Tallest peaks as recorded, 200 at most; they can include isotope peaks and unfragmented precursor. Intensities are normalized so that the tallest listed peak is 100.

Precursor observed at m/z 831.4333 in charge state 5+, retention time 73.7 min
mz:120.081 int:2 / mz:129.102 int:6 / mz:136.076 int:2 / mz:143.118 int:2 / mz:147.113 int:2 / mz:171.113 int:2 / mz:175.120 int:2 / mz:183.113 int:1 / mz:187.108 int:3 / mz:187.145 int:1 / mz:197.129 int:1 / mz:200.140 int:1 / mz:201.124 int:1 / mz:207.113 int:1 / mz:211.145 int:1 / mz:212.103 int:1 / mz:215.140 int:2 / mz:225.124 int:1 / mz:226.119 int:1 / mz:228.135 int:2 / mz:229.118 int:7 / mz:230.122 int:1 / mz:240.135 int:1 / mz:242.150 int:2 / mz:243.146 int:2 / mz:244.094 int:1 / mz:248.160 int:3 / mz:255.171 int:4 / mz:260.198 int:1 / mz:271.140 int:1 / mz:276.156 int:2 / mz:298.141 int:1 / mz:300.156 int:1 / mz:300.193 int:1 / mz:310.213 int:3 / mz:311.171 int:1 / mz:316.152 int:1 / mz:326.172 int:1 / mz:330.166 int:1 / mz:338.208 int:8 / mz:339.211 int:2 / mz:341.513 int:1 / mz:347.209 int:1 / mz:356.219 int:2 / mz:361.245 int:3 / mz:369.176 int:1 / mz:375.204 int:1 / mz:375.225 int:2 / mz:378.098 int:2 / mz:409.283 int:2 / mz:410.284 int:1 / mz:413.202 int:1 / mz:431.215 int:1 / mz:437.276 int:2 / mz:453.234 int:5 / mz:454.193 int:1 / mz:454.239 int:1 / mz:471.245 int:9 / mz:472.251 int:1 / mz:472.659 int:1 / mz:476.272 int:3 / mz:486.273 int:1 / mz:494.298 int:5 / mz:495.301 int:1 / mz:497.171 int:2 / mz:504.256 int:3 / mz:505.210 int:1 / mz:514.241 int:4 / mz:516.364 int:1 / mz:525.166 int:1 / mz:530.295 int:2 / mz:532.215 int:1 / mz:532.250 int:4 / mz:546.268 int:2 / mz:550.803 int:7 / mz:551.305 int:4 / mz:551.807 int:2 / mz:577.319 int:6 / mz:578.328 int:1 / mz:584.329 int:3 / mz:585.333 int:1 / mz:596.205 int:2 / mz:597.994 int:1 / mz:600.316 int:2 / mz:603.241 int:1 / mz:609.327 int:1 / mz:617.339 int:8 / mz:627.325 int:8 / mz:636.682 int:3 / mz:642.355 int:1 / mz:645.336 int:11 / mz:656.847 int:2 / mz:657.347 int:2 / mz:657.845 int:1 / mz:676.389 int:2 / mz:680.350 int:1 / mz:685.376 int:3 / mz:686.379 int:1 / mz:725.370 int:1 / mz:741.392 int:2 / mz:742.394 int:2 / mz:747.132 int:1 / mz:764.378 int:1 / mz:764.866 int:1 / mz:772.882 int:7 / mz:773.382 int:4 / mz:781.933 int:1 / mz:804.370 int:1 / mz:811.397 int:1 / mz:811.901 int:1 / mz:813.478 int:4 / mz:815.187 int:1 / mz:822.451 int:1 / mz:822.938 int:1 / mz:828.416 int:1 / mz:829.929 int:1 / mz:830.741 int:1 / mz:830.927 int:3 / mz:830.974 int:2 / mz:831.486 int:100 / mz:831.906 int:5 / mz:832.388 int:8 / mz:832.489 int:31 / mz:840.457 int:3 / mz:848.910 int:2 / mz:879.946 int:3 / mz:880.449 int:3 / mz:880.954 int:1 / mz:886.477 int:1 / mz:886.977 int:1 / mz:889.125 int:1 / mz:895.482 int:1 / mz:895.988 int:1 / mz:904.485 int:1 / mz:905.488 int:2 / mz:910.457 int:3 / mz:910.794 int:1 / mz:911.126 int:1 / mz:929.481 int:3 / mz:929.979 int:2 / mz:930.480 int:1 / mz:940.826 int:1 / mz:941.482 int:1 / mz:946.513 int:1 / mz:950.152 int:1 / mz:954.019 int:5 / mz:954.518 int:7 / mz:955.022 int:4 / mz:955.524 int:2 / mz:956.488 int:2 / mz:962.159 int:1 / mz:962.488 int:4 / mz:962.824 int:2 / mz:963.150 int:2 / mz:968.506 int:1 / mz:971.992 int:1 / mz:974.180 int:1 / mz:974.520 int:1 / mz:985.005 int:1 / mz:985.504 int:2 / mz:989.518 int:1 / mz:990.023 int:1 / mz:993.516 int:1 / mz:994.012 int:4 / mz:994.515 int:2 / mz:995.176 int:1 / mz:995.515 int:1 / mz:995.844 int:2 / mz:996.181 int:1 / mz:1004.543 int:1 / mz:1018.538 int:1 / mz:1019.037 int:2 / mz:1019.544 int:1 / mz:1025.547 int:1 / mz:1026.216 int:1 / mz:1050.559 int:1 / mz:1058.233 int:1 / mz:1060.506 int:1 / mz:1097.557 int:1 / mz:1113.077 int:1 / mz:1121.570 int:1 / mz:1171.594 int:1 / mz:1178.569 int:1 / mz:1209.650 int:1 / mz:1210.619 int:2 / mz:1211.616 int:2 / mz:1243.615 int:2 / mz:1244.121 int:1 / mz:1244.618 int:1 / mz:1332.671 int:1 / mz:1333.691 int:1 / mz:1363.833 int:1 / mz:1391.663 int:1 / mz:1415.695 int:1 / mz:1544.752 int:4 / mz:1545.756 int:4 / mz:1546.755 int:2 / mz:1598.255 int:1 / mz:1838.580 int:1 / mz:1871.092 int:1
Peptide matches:
  KINSSPNVNTTASGVEDLNIIQVTIPDDDNERLSKVEK | 90%
Precursor mass error: +2.8 ppm
Taxon: Homo sapiens
Measured neutral mass: 4152.130 Da
Peak labels: 129.10 (y(1)-H2O) | 147.11 (y(1)) | 276.16 (y(2)) | 375.23 (y(3)) | 486.27 (y(8)-NH3^2) | 530.30 (b(5)) | 600.32 (y(10)-H2O^2) | 609.33 (y(10)^2) | 741.39 (b(7)) | 742.39 (b(7) M+1) | 764.38 (y(13)-NH3^2) | 772.88 (y(13)^2) | 773.38 (y(13)^2 M+1) | 822.45 (b(8)-H2O) | 840.46 (b(8)) | 848.91 (b(17)-H2O^2) | 879.95 (y(15)^2) | 880.45 (y(15)^2 M+1) | 880.95 (y(15)^2 M+2) | 929.48 (y(16)^2) | 929.98 (y(16)^2 M+1) | 930.48 (y(16)^2 M+2) | 962.49 (b(19)-H2O^2) | 985.01 (y(17)-NH3^2) | 985.50 (y(17)-NH3^2 M+1) | 993.52 (y(17)^2) | 1210.62 (b(12)-NH3) | 1211.62 (b(12)-NH3 M+1) | 1332.67 (y(11)) | 1333.69 (y(23)-NH3^2) | 1544.75 (y(13)) | 1545.76 (y(13) M+1) | 1546.76 (y(13) M+2)

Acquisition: Taxon: Homo sapiens. The sample: clinical group: histologically normal; time: fetal; material: liver; extract: basic reversed-phase peptide fractionation; method: basic reversed-phase fractionation, LTQ Orbitrap Elite; fraction: 09. Enzyme used for proteolysis: trypsin. Fragmented by HCD.